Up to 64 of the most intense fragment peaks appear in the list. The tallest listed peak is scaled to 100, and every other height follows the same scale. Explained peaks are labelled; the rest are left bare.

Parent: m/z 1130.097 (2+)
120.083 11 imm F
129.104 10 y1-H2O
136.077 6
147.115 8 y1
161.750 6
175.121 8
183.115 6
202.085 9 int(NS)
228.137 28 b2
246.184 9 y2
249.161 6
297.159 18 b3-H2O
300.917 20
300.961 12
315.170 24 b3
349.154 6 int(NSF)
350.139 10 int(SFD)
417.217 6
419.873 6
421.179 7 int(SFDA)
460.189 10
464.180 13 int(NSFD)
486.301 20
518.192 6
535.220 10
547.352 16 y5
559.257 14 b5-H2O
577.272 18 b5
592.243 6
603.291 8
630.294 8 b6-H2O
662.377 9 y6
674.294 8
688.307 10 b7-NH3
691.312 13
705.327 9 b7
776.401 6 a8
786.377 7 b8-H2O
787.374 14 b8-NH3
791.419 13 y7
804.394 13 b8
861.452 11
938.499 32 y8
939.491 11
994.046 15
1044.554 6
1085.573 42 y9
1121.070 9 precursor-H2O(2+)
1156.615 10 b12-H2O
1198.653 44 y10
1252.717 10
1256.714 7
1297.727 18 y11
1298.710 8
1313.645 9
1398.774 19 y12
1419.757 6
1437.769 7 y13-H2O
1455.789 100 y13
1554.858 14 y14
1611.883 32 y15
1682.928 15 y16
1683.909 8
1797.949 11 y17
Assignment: INSFDAGVGTVLFFEDTSIVK
How sure: 99%
Could also be: -
PTMs: none | Theoretical neutral mass: 2258.1471 Da | Precursor neutral mass: 2258.179 Da

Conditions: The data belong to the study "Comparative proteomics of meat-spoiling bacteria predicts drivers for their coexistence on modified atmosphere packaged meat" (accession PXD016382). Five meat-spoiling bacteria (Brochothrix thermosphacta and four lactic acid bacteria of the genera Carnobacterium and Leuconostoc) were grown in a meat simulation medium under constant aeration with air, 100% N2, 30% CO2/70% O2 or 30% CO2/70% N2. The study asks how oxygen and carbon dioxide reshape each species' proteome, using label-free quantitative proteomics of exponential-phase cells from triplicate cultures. Sample conditions: material: bacterial cells; medium: meat simulation medium; time: exponential growth phase. Digestion enzyme: trypsin. Tandem mass spectra were obtained on Q Exactive HF-X by means of HCD fragmentation.